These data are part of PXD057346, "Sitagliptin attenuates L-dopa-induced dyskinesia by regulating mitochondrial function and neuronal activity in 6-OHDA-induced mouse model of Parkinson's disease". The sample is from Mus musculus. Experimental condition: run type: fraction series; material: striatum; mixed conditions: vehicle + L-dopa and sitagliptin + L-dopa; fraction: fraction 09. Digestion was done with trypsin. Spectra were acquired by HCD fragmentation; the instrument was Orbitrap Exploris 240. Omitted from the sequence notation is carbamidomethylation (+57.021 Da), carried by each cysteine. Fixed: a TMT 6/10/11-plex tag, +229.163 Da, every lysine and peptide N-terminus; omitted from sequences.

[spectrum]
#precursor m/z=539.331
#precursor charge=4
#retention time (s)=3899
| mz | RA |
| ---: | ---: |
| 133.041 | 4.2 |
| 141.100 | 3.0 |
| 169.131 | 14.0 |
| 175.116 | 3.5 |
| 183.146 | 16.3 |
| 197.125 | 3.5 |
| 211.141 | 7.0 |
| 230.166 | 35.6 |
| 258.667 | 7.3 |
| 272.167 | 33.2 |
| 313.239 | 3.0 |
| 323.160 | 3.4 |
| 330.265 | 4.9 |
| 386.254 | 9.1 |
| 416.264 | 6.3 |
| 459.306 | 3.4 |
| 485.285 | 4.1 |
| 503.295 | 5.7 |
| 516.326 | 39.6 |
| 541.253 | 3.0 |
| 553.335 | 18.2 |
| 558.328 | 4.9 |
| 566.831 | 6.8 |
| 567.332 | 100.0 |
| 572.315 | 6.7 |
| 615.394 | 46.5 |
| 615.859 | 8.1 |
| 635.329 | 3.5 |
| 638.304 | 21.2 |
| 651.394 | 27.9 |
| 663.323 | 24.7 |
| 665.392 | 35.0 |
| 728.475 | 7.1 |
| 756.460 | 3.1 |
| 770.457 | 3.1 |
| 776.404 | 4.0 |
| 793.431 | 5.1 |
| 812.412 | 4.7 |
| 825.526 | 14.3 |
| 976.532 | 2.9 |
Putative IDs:
1. SVSCLKPVPIVGT[Dehydrated]K	good
Backbone bonds with an ion: 11 of 13 | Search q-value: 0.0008 | Protein match: Saccharopine dehydrogenase-like oxidoreductase (Sccpdh, Q8R127) | Protein's organism: Mus musculus | Observed mass: 2153.295 Da | Stretches of unproven order: S1-V2, T13-K14
Explained peaks: 133.041 = imm C(cam), 169.131 = internal PV-CO, 183.146 = internal PI-CO, 197.125 = internal PV, 211.141 = internal PI, 230.166 = whole tag, 258.667 = y(3)++, 416.264 = b(2), 459.306 = y(2), 485.285 = b(3)-H2O, 503.295 = b(3), 516.326 = y(3), 558.328 = b(6)-H2O++, 567.332 = b(6)++, 615.394 = y(4), 615.859 = b(7)++, 635.329 = a(4), 663.323 = b(4), 665.392 = b(8)++, 728.475 = y(5), 770.457 = b(10)++, 776.404 = b(5), 825.526 = y(6)